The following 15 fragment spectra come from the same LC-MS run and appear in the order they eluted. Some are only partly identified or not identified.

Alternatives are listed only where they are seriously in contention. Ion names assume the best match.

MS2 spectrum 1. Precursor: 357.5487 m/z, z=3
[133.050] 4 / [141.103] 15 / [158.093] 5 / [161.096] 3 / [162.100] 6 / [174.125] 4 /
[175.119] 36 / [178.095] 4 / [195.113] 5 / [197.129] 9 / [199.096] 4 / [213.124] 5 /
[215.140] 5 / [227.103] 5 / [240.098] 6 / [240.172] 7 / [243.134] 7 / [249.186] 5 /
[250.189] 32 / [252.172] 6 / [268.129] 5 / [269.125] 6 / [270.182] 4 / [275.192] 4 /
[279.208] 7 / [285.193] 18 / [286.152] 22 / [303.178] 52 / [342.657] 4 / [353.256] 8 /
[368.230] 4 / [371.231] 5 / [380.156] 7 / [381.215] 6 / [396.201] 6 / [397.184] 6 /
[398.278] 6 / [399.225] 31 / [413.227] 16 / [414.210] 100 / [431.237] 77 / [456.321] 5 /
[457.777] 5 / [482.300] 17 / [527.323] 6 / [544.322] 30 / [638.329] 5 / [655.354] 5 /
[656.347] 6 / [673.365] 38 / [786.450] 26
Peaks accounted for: [(175.119, "y1 +R"), (303.178, "y2 +Q"), (431.237, "y3 +Q"), (544.322, "y4 +I"), (673.365, "y5 +E"), (786.450, "y6 +L"), (457.777, "y7^2+ +K"), (285.193, "b2 +[Carbamidomethyl]-VK"), (398.278, "b3 +L"), (527.323, "b4 +E"), (158.093, "y1-NH3"), (286.152, "y2-NH3"), (413.227, "y3-H2O"), (414.210, "y3-NH3"), (655.354, "y5-H2O"), (215.140, "int(LE-CO)"), (243.134, "int(LE)"), (371.231, "int(KLE)")]
Sequence: [Carbamidomethyl]-VKLEIQQR, 0.90
Backbone bonds with an ion: 7 of 7
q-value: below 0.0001
Protein: Titin (Ttn, A2ASS6)
Position in protein: 1931-1938

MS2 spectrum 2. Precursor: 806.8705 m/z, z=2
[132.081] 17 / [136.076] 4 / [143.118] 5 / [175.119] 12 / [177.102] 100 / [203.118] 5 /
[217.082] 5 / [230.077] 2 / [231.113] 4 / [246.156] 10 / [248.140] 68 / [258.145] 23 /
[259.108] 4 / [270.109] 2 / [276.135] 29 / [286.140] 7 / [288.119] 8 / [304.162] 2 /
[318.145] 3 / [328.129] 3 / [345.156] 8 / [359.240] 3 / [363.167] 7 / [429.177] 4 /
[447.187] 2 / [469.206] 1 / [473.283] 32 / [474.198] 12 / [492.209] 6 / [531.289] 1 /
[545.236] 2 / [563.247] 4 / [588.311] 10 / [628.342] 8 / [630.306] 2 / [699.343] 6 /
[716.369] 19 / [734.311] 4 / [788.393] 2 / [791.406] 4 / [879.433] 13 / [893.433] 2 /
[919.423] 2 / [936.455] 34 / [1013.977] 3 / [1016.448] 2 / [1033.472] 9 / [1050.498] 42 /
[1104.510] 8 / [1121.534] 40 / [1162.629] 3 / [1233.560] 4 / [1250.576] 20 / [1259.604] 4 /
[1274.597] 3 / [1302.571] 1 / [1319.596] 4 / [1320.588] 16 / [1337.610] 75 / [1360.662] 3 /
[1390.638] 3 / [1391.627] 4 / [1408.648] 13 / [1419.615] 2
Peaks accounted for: [(175.119, "y1 +R"), (246.156, "y2 +A"), (359.240, "y3 +I"), (473.283, "y4 +N"), (588.311, "y5 +D"), (716.369, "y6 +Q"), (879.433, "y7 +Y"), (936.455, "y8 +G"), (1050.498, "y9 +N"), (1121.534, "y10 +A"), (1250.576, "y11 +E"), (1337.610, "y12 +S"), (1408.648, "y13 +A"), (276.135, "b2 +[Carbamidomethyl]-FA"), (363.167, "b3 +S"), (492.209, "b4 +E"), (563.247, "b5 +A"), (734.311, "b7 +NG"), (699.343, "y6-NH3"), (919.423, "y8-NH3"), (1033.472, "y9-NH3"), (1104.510, "y10-NH3"), (1233.560, "y11-NH3"), (1319.596, "y12-H2O"), (1320.588, "y12-NH3"), (1390.638, "y13-H2O"), (1391.627, "y13-NH3"), (345.156, "b3-H2O"), (474.198, "b4-H2O"), (545.236, "b5-H2O"), (177.102, "a1"), (248.140, "a2"), (217.082, "int(SE)"), (230.077, "int(DN)"), (270.109, "int(ASE-H2O)"), (288.119, "int(ASE)"), (136.076, "immonium Y")]
Sequence: [Carbamidomethyl]-FASEANGYQDNIAR, 0.75

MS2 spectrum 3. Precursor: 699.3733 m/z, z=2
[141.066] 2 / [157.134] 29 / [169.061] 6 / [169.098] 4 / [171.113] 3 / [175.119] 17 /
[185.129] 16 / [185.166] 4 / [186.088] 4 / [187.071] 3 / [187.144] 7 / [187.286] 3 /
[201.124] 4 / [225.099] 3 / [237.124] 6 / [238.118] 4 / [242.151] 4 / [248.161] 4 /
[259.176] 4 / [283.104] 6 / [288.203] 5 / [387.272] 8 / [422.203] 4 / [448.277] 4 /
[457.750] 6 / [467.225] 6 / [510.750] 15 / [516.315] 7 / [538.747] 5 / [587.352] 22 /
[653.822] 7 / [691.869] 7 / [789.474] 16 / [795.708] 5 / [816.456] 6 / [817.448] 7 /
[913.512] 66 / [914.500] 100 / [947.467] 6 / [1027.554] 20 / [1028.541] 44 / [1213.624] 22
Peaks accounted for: [(175.119, "y1 +R"), (288.203, "y2 +L"), (387.272, "y3 +V"), (516.315, "y4 +E"), (587.352, "y5 +A"), (816.456, "y7 +TQ"), (913.512, "y8 +P"), (1028.541, "y9 +N[Deamidated]"), (1213.624, "y11 +GQ"), (185.129, "b2 +AL"), (242.151, "b3 +G"), (467.225, "b5-H2O"), (157.134, "a2"), (171.113, "int(LG)"), (186.088, "int(GQ)")]
Sequence: ALGQN[Deamidated]PTQAEVLR, 0.55; ALGQNPTQ[Deamidated]AEVLR, 0.40
Protein: Myosin light chain 3 (Myl3, P09542)
Position in protein: 91-103

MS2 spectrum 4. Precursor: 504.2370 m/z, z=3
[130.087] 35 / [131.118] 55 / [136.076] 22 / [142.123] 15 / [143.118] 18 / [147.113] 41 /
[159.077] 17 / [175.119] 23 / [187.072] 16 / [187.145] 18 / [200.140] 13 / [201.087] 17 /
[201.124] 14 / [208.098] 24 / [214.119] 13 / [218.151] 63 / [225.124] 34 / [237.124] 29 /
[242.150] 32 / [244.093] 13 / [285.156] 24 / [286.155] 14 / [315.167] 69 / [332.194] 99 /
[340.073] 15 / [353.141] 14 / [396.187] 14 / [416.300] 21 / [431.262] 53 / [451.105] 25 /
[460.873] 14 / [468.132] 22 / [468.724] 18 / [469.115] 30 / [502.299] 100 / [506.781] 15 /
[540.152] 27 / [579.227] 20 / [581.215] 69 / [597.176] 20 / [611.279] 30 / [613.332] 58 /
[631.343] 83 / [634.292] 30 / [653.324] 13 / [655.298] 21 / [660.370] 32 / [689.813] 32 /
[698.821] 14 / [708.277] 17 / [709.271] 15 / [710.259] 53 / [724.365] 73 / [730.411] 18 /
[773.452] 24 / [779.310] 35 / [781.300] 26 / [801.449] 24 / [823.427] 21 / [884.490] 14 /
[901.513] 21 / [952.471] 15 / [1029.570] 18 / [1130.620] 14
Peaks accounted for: [(147.113, "y1 +K"), (218.151, "y2 +A"), (332.194, "y3 +N"), (431.262, "y4 +V"), (502.299, "y5 +A"), (631.343, "y6 +E"), (730.411, "y7 +V"), (801.449, "y8 +A"), (242.150, "b2 +LQ"), (710.259, "b6"), (781.300, "b7 +A"), (130.087, "y1-NH3"), (200.140, "y2-H2O"), (201.124, "y2-NH3"), (315.167, "y3-NH3"), (613.332, "y6-H2O"), (468.724, "y9-H2O^2+"), (225.124, "b2-NH3"), (159.077, "int(DA-CO)"), (187.072, "int(DA)"), (201.087, "int(AE)"), (214.119, "int(VN)"), (244.093, "int(QD)"), (285.156, "int(AVN)"), (469.115, "int(DAEE[Cation:Al])")]
Sequence: LQDAEEAVEAVNAK and an aluminium ion in place of three protons (+23.958 Da), position not fixed by the fragments, 0.90

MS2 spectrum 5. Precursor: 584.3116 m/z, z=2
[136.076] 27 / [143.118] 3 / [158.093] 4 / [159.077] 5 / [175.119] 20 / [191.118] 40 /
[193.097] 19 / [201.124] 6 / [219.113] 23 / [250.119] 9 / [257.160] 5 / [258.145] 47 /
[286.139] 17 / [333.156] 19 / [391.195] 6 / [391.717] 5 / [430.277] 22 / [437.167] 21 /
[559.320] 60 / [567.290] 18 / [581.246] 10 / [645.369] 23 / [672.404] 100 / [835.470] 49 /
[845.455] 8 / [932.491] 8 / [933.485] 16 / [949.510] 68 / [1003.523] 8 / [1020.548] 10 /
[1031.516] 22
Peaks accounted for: [(175.119, "y1 +R"), (430.277, "y3 +K[Formyl]V"), (559.320, "y4 +E"), (672.404, "y5 +I"), (835.470, "y6 +Y"), (949.510, "y7 +N"), (1020.548, "y8 +A"), (219.113, "b2 +FA"), (333.156, "b3 +N"), (158.093, "y1-NH3"), (257.160, "y2-NH3"), (932.491, "y7-NH3"), (1003.523, "y8-NH3"), (191.118, "a2"), (258.145, "int(EK[Formyl]-CO)"), (286.139, "int(EK[Formyl])"), (391.195, "int(NYI)"), (136.076, "immonium Y")]
Sequence: FANYIEK[Formyl]VR, 0.90
Backbone bonds with an ion: 7 of 8
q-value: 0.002
Protein: Desmin (Des, P31001)
Position in protein: 118-126

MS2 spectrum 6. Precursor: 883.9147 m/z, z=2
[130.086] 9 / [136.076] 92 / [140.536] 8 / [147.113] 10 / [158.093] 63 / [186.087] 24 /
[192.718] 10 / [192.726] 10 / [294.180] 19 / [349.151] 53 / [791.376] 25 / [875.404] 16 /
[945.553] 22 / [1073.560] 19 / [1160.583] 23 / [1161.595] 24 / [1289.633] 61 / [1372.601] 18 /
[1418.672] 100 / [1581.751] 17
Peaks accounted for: [(147.113, "y1 +K"), (294.180, "y2 +F"), (1073.560, "y8"), (1160.583, "y9 +S"), (1289.633, "y10 +E"), (1418.672, "y11 +E"), (1581.751, "y12 +Y"), (791.376, "y12^2+"), (186.087, "b2 +NA"), (349.151, "b3 +Y"), (1372.601, "b11"), (130.086, "y1-NH3"), (158.093, "a2"), (875.404, "precursor-NH3^2+"), (136.076, "immonium Y"), (1161.595, "y9 isotope")]
Sequence: NAYEESLEH[Carbamidomethyl]LETFK, 0.50; NAYEESLEHLE[Carbamidomethyl]TFK, 0.10; NAYEESLE[Carbamidomethyl]HLETFK, 0.10

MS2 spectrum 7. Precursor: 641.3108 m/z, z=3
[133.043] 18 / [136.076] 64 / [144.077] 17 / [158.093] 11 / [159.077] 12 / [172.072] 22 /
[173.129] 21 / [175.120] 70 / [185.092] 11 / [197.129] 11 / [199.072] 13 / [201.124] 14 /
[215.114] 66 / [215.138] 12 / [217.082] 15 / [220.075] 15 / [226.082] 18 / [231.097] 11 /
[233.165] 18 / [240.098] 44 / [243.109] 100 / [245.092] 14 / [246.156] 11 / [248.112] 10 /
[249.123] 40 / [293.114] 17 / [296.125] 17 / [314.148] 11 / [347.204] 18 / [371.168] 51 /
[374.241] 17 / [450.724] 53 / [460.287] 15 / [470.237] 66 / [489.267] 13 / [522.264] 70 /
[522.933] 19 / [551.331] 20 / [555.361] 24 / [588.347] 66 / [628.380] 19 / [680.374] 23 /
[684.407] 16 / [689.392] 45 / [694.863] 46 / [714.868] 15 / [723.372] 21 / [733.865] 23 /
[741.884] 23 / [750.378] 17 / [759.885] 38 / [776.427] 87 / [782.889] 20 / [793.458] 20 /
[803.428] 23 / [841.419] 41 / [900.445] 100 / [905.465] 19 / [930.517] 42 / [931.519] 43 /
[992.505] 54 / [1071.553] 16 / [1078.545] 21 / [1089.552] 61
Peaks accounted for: [(175.120, "y1 +R"), (246.156, "y2 +A"), (347.204, "y3 +T"), (460.287, "y4 +I"), (588.347, "y6 +GA"), (689.392, "y7 +T"), (776.427, "y8 +S"), (905.465, "y9 +E"), (992.505, "y10 +S"), (1089.552, "y11 +P"), (172.072, "b1 +[Carbamidomethyl]-N"), (243.109, "b2 +A"), (314.148, "b3 +A"), (371.168, "b4 +G"), (470.237, "b5 +V"), (158.093, "y1-NH3"), (1071.553, "y11-H2O"), (226.082, "b2-NH3"), (144.077, "a1"), (215.114, "a2"), (159.077, "int(TG)"), (185.092, "int(PS)"), (197.129, "int(IT-H2O)"), (199.072, "int(SE-H2O)"), (215.138, "int(IT)"), (217.082, "int(SE)")]
Sequence: [Carbamidomethyl]-NAAGVFSEPSESTGAITAR, 0.90
Backbone bonds with an ion: 15 of 18
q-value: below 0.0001
Protein: Titin (Ttn, A2ASS6)
Position in protein: 24306-24324

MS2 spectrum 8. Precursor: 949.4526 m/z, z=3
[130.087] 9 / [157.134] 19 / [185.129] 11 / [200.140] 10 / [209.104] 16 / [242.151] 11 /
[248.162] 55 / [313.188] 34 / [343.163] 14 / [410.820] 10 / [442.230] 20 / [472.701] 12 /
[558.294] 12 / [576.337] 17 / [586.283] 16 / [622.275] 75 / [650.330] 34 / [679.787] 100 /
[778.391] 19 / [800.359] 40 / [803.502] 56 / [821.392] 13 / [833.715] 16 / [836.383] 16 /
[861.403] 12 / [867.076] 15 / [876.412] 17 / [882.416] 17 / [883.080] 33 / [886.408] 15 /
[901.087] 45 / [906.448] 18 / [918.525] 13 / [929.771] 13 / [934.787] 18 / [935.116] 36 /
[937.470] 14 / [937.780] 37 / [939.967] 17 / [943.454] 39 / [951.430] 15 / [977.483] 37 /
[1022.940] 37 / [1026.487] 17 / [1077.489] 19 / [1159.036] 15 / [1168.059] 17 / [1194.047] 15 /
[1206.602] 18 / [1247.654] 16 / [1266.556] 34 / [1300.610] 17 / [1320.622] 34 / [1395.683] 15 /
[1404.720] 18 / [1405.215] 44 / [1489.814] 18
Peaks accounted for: [(248.162, "y2 +TK"), (576.337, "y5 +NTL"), (803.502, "y7 +KV"), (918.525, "y8 +D"), (1247.654, "y11 +AEE"), (185.129, "b2 +AL"), (313.188, "b3 +Q"), (442.230, "b4 +E"), (650.330, "b6 +AH"), (778.391, "b7 +Q"), (906.448, "b8 +Q"), (977.483, "b9 +A"), (622.275, "b11^2+ +LD[Cation:Ca]"), (679.787, "b12^2+ +D"), (800.359, "b14^2+ +LQ"), (130.087, "y1-NH3"), (1026.487, "y18-NH3^2+"), (1159.036, "y20-NH3^2+"), (1077.489, "b19-H2O^2+"), (157.134, "a2"), (943.454, "precursor-H2O^3+"), (209.104, "int(AH)"), (242.151, "int(LQ)")]
Sequence: ALQEAHQQALDDLQAEEDKVNTLTK plus a calcium ion in place of two protons (+37.947 Da), site not determined, 0.90

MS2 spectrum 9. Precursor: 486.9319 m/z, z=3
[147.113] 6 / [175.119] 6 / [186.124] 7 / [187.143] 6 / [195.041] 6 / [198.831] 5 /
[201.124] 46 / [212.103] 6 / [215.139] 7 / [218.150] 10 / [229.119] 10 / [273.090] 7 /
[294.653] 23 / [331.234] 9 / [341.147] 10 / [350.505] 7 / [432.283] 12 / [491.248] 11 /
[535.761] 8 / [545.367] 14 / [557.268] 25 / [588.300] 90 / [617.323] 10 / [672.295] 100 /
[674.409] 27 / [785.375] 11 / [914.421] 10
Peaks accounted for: [(147.113, "y1 +K"), (218.150, "y2 +A"), (331.234, "y3 +L"), (432.283, "y4 +T"), (545.367, "y5 +L"), (674.409, "y6 +E"), (557.268, "b4"), (672.295, "b5 +D"), (785.375, "b6 +L"), (914.421, "b7 +E"), (201.124, "y2-NH3"), (187.143, "int(LT-CO)"), (215.139, "int(LT)"), (229.119, "int(DI)")]
Sequence: [Carbamidomethyl]-RDIDDLELTLAK, 0.65

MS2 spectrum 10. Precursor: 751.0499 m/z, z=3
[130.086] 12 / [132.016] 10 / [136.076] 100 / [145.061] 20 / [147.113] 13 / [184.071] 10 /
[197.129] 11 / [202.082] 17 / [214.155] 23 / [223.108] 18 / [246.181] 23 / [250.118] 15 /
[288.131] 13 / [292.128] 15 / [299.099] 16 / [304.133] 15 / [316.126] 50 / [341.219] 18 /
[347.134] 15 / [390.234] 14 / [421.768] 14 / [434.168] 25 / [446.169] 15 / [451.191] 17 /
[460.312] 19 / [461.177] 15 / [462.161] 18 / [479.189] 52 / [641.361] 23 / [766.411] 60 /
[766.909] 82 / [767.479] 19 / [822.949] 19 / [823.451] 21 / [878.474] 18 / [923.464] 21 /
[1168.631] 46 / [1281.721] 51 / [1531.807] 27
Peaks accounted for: [(147.113, "y1 +K"), (246.181, "y2 +V"), (460.312, "y4 +TI"), (767.479, "y6 +H[Carbamidomethyl]L"), (1168.631, "y10"), (1281.721, "y11 +L"), (641.361, "y11^2+"), (1531.807, "y13 +SY"), (766.411, "y13^2+"), (822.949, "y14^2+ +I"), (145.061, "b2 +SG"), (202.082, "b3 +G"), (316.126, "b4 +N"), (479.189, "b5 +Y"), (130.086, "y1-NH3"), (878.474, "y15-NH3^2+"), (184.071, "b3-H2O"), (299.099, "b4-NH3"), (461.177, "b5-H2O"), (462.161, "b5-NH3"), (288.131, "a4"), (451.191, "a5"), (292.128, "int(YQ)"), (136.076, "immonium Y"), (766.909, "y13^2+ isotope"), (823.451, "y14^2+ isotope")]
Sequence: SGGNYQISYLENSAH[Carbamidomethyl]LTIVK, 0.70

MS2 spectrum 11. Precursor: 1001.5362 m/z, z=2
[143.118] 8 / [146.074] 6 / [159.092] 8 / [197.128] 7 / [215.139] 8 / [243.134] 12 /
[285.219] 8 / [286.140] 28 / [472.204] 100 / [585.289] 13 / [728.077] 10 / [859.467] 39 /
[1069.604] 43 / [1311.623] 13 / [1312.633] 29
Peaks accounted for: [(859.467, "y7"), (1069.604, "y9 +PI"), (286.140, "b2 +[Carbamidomethyl]-ID"), (472.204, "b4 +AD"), (585.289, "b5 +I"), (143.118, "a1"), (159.092, "immonium W")]
Sequence: [Carbamidomethyl]-IDADIYGKPIPTTQWVK, 0.40

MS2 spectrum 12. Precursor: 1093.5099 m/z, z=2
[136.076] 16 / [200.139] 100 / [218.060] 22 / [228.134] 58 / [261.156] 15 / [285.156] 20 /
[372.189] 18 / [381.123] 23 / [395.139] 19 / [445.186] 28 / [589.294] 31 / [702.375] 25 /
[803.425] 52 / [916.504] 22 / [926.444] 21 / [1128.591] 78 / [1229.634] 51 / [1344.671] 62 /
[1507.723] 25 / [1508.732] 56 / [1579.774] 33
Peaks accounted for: [(261.156, "y2 +NK"), (589.294, "y5 +AEQ"), (702.375, "y6 +L"), (803.425, "y7 +T"), (916.504, "y8 +L"), (1128.591, "y10 +PD"), (1229.634, "y11 +T"), (1344.671, "y12 +D"), (1507.723, "y13 +Y"), (228.134, "b2 +[Carbamidomethyl]-GI"), (285.156, "b3 +G"), (445.186, "b4 +C[Carbamidomethyl]"), (372.189, "y3-NH3"), (200.139, "a2"), (218.060, "int(GC[Carbamidomethyl])"), (381.123, "int(GC[Carbamidomethyl]Y)"), (395.139, "int(C[Carbamidomethyl]YA)"), (136.076, "immonium Y")]
Sequence: [Carbamidomethyl]-GIGC[Carbamidomethyl]YAYDTPDLTLAEQNK, 0.70

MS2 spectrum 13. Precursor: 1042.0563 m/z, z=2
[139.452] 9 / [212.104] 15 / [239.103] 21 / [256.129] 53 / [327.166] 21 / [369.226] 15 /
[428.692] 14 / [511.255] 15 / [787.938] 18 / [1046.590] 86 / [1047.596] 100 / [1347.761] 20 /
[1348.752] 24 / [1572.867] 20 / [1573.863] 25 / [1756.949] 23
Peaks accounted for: [(1046.590, "y9"), (1347.761, "y12 +TSL"), (1572.867, "y14 +PQ"), (1756.949, "y16 +PS"), (256.129, "b2 +[Carbamidomethyl]-TP"), (327.166, "b3 +A"), (511.255, "b5 +PS"), (212.104, "int(PN)"), (1047.596, "y9 isotope"), (1573.863, "y14 isotope")]
Sequence: [Carbamidomethyl]-TPAPSPQTSLPNPITYLTK, 0.35

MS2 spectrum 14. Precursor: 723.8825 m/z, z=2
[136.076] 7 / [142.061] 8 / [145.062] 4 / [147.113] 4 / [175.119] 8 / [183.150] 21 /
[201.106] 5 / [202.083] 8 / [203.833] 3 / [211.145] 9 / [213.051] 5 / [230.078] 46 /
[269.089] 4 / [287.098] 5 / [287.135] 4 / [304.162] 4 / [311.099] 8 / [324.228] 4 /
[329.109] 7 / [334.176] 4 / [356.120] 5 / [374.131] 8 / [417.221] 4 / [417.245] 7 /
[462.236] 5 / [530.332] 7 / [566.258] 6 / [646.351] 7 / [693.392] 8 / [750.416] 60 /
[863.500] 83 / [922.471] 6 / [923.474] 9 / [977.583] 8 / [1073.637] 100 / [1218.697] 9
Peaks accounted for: [(175.119, "y1 +R"), (304.162, "y2 +E"), (417.245, "y3 +I"), (530.332, "y4 +I"), (693.392, "y5 +Y"), (750.416, "y6 +G"), (863.500, "y7 +L"), (1073.637, "y9 +PI"), (230.078, "b2 +[Carbamidomethyl]-DG"), (287.098, "b3 +G"), (374.131, "b4 +S"), (287.135, "y2-NH3"), (269.089, "b3-H2O"), (356.120, "b4-H2O"), (566.258, "b6-H2O"), (145.062, "a1"), (202.083, "a2"), (183.150, "int(PI-CO)"), (211.145, "int(PI)"), (324.228, "int(PIL)"), (334.176, "int(LGY)"), (136.076, "immonium Y")]
Sequence: [Carbamidomethyl]-DGGSPILGYIIER, 0.60; D[Carbamidomethyl]GGSPILGYIIER, 0.10

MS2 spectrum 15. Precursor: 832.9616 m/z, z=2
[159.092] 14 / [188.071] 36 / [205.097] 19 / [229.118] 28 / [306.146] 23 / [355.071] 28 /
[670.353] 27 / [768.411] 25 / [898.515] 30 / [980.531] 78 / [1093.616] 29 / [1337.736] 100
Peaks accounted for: [(205.097, "y1 +W"), (306.146, "y2 +T"), (670.353, "y6"), (980.531, "y9 +GRP"), (1093.616, "y10 +I"), (1337.736, "y12 +PF"), (229.118, "b2 +ID"), (898.515, "b8"), (159.092, "immonium W")]
Sequence: IDVPFIGRPPPAVTW, 0.99
Backbone bonds with an ion: 8 of 14
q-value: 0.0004
Protein: Titin (Ttn, A2ASS6)
Position in protein: 23956-23970

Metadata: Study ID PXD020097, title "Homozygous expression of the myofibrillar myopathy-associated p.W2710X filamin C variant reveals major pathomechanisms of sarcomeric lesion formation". Organism of origin: Mus musculus. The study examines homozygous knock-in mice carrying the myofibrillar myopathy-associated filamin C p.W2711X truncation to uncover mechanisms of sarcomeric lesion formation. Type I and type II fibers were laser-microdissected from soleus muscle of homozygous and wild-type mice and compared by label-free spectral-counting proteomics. The proteins had been digested by trypsin. For these measurements the instrument was Q Exactive.